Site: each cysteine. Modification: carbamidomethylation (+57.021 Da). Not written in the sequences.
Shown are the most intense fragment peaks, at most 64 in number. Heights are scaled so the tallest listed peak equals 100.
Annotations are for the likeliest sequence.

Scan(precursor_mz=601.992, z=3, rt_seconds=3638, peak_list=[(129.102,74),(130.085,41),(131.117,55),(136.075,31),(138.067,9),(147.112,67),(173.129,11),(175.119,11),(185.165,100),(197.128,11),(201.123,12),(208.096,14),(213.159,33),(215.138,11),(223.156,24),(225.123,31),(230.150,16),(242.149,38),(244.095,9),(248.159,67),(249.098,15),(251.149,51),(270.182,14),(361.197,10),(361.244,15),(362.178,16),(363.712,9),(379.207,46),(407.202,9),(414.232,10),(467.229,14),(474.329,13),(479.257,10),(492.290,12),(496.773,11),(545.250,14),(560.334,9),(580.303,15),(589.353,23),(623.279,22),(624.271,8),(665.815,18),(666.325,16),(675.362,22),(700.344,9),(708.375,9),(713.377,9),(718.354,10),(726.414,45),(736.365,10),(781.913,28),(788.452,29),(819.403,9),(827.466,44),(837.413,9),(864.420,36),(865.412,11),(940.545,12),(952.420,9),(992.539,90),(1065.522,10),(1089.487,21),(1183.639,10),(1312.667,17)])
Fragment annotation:
y1-H2O	129.102
y1-NH3	130.085
y1	147.112
int LT-H2O	197.128
int LT	215.138
int HL-CO	223.156
b2-NH3	225.123
y2-H2O	230.150
b2	242.149
int EN	244.095
y2	248.159
int HL	251.149
b3-H2O	361.197
y3	361.244
b3-NH3	362.178
y6++	363.712
b3	379.207
y7++	414.232
y4	474.329
int HDII	479.257
b4	492.290
y5	589.353
b11++	665.815
y12++	713.377
b6-NH3	718.354
y6	726.414
y13++	781.913
y7	827.466
y14-NH3++	837.413
b7	864.420
y8	940.545
y10	1183.639
y11	1312.667
Peptide call: LQHLENELTHDIITK
ID confidence: 0.99
Alternatives: none found
Mods: none
Explained intensity: 56%
Bonds covered: 12 of 14
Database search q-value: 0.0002
Taxon: Homo sapiens
Order not fixed by the main ion series: L1-Q2, N6-E7
Probably co-isolated: LVGFIDDAVKK [z=2] - b2 213.159, b3 270.182, y6 675.362, y7 788.452, y9 992.539

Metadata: In terms of species, the sample is from Homo sapiens. Sample details: material: wound fluid; clinical group: fingertip amputation wound; treatment: silicone finger cap. The proteins were cleaved with trypsin. Measurements were performed with Q Exactive HF as the instrument.